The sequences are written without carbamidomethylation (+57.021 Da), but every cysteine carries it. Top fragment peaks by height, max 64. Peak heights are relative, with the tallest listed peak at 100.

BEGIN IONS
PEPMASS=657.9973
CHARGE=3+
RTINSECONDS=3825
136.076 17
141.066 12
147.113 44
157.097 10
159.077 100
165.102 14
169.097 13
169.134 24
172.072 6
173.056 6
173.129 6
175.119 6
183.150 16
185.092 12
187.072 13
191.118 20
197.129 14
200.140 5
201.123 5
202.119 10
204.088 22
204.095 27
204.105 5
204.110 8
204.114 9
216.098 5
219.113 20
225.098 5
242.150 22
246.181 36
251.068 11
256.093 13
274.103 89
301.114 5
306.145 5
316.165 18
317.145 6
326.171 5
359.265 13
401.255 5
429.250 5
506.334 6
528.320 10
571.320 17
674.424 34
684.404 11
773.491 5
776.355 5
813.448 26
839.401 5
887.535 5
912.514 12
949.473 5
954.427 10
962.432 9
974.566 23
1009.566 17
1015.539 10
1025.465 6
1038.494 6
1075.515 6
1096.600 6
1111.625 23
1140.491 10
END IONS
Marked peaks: b2-H2O+ = 141.066; y1+ = 147.113; b2+ = 159.077; internal PA = 169.097; internal VP-CO = 169.134; internal GD = 173.056; internal DA = 187.072; internal AF-CO = 191.118; internal VP = 197.129; internal AF = 219.113; internal HS = 225.098; y2+ = 246.181; b3-H2O+ = 256.093; b3+ = 274.103; internal PAF = 316.165; y3+ = 359.265; internal PAFL = 429.250; y4+ = 506.334; internal PAFLV = 528.320; y6+ = 674.424; y7+ = 773.491; y8+ = 887.535; y9+ = 974.566; y10+ = 1111.625
Match: TGDADSSNIHSNVPAFLVK
Assignment confidence: near certain
Modifications: none
Calculated mass: 1970.9698 Da
Intensity explained: 58%
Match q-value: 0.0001
Neutral mass: 1970.970 Da
Order not shown by the fragments: T1-G2, A4-I9, P14-A15

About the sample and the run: Protease used: trypsin. Run on Q Exactive.